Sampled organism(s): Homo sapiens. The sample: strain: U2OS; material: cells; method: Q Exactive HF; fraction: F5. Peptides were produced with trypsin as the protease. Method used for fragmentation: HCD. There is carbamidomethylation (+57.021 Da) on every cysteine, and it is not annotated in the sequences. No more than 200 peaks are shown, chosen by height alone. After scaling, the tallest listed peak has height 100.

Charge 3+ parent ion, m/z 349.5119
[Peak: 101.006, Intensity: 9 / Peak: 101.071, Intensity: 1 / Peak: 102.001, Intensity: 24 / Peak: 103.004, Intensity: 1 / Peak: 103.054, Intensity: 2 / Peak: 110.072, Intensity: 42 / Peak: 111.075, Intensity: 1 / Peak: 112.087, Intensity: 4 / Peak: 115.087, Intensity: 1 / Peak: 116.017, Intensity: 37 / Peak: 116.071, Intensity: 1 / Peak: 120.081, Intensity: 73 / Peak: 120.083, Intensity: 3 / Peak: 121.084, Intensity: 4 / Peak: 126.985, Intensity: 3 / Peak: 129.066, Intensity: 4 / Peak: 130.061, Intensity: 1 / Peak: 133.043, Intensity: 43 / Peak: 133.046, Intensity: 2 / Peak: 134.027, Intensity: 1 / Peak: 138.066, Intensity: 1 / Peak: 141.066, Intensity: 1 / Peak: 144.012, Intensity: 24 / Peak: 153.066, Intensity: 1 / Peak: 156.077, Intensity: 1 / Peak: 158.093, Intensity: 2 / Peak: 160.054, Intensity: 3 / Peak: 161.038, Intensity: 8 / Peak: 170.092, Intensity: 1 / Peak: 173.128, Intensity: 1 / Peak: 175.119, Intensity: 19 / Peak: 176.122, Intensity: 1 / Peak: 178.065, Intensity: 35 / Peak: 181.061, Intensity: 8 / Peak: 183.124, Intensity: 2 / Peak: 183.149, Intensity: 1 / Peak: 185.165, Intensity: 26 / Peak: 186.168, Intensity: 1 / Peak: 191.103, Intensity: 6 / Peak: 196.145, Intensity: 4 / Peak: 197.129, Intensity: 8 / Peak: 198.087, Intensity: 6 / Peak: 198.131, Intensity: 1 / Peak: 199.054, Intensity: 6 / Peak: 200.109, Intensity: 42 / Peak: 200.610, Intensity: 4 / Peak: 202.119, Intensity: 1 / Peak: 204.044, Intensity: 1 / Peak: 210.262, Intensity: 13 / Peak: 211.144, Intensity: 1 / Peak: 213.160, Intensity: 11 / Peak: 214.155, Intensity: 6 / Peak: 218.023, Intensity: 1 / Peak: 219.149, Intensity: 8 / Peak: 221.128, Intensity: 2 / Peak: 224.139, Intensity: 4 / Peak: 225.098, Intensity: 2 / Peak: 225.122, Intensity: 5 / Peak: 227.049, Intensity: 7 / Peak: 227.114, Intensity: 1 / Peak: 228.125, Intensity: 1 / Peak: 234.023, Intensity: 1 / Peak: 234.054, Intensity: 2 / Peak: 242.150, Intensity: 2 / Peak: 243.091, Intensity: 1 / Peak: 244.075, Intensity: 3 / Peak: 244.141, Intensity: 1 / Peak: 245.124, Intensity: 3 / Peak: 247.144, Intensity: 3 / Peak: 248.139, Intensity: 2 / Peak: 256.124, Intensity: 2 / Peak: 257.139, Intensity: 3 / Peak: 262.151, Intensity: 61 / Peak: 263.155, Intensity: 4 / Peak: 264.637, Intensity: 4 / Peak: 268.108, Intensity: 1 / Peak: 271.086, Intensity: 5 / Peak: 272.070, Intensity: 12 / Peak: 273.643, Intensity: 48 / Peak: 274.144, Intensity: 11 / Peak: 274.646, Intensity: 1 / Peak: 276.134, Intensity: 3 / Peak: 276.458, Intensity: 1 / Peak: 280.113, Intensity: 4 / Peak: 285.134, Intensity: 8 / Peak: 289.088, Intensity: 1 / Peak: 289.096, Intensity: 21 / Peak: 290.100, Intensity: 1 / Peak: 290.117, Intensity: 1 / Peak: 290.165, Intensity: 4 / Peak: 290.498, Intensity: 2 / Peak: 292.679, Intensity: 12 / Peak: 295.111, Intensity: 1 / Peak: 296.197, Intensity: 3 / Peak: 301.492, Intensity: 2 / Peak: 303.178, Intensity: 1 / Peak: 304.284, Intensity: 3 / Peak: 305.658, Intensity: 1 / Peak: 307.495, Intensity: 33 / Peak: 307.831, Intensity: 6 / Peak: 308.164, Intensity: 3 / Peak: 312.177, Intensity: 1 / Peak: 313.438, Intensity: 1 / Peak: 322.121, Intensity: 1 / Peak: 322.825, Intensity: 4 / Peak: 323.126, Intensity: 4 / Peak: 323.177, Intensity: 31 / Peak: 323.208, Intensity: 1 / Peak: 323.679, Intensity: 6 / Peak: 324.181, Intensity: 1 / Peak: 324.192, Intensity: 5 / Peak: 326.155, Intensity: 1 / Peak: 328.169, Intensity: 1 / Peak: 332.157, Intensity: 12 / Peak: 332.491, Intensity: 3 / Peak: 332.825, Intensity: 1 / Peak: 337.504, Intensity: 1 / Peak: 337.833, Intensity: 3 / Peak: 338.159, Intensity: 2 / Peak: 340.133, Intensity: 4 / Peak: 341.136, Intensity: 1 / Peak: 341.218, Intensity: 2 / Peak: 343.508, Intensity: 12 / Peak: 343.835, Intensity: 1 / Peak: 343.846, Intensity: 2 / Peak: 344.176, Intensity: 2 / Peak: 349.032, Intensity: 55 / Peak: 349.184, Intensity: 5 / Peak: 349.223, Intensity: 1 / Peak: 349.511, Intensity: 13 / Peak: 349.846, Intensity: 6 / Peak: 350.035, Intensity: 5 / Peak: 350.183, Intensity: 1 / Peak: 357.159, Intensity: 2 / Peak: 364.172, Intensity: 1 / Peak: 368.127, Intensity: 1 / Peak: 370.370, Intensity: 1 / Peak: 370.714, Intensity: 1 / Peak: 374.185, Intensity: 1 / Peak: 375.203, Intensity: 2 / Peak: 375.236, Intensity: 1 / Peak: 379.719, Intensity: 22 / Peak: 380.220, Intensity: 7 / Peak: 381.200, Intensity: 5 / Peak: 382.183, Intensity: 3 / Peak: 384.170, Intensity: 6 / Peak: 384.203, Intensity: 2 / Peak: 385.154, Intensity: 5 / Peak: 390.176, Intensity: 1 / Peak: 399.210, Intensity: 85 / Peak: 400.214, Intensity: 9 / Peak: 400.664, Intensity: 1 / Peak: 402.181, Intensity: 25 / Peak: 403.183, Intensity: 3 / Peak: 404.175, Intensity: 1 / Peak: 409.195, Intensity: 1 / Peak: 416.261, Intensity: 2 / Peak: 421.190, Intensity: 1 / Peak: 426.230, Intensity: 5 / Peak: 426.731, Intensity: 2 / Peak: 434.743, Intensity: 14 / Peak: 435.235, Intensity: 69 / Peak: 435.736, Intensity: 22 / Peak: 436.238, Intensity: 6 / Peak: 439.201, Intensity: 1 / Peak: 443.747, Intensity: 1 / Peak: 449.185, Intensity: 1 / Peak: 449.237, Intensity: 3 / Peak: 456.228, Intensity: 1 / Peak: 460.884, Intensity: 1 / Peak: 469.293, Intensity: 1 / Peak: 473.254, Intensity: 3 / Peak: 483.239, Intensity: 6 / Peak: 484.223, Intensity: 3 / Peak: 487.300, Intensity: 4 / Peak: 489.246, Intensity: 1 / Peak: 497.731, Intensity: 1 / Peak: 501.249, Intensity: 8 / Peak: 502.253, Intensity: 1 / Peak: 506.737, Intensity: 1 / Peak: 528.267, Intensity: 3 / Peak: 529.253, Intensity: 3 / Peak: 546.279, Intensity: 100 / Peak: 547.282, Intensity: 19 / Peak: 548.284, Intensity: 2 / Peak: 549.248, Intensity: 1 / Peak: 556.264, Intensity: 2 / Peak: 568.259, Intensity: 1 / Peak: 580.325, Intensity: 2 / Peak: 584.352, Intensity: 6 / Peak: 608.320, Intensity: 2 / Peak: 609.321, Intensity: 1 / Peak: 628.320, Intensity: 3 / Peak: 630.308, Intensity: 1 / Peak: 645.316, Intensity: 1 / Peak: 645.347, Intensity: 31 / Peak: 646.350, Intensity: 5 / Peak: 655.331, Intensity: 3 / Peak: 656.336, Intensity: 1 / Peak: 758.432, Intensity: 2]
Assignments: 175.119 y(1) | 262.151 y(2) | 399.210 y(3) | 200.109 y(3)^2+ | 546.279 y(4) | 273.643 y(4)^2+ | 645.347 y(5) | 323.177 y(5)^2+ | 758.432 y(6) | 379.719 y(6)^2+ | 443.747 y(7)^2+ | 289.096 b(2) | 402.181 b(3) | 501.249 b(4) | 158.093 y(1)-17 | 244.141 y(2)-18 | 245.124 y(2)-17 | 381.200 y(3)-18 | 382.183 y(3)-17 | 191.103 y(3)-18^2+ | 528.267 y(4)-18 | 529.253 y(4)-17 | 264.637 y(4)-18^2+ | 628.320 y(5)-17 | 370.714 y(6)-18^2+ | 434.743 y(7)-18^2+ | 435.235 y(7)-17^2+ | 271.086 b(2)-18 | 272.070 b(2)-17 | 384.170 b(3)-18 | 385.154 b(3)-17 | 483.239 b(4)-18 | 484.223 b(4)-17 | 630.308 b(5)-18 | 133.043 a(1) | 374.185 a(3) | 473.254 a(4) | 343.508 precursor-18^3+ | 343.835 precursor-17^3+ | 349.511 precursor^3+ | 185.165 internal LV-28 | 213.160 internal LV | 214.155 internal QL-28 | 219.149 internal VF-28 | 225.098 internal HS | 242.150 internal QL | 247.144 internal VF | 257.139 internal FH-28 | 285.134 internal FH | 341.218 internal QLV | 384.203 internal VFH | 101.071 Q immonium | 110.072 H immonium | 112.087 R-17 immonium | 120.081 F immonium | 111.075 H immonium 13C | 121.084 F immonium 13C | 176.122 y(1) 13C | 186.168 internal LV-28 13C | 200.610 y(3)^2+ 13C | 263.155 y(2) 13C | 274.144 y(4)^2+ 13C | 274.646 y(4)^2+ 13C2 | 290.100 b(2) 13C | 323.679 y(5)^2+ 13C | 324.181 y(5)^2+ 13C2 | 343.846 precursor-18^3+ 13C | 349.846 precursor^3+ 13C | 350.183 precursor^3+ 13C2 | 380.220 y(6)^2+ 13C | 400.214 y(3) 13C | 403.183 b(3) 13C | 435.736 y(7)-17^2+ 13C | 436.238 y(7)-17^2+ 13C2 | 502.253 b(4) 13C | 547.282 y(4) 13C | 548.284 y(4) 13C2 | 646.350 y(5) 13C
Possible sequences: {"CQLVFHSR": "99%"}
PTMs: only the fixed ones | Calculated mass: 1045.5127 Da | Bond coverage: 7 of 7 | Taxon: Homo sapiens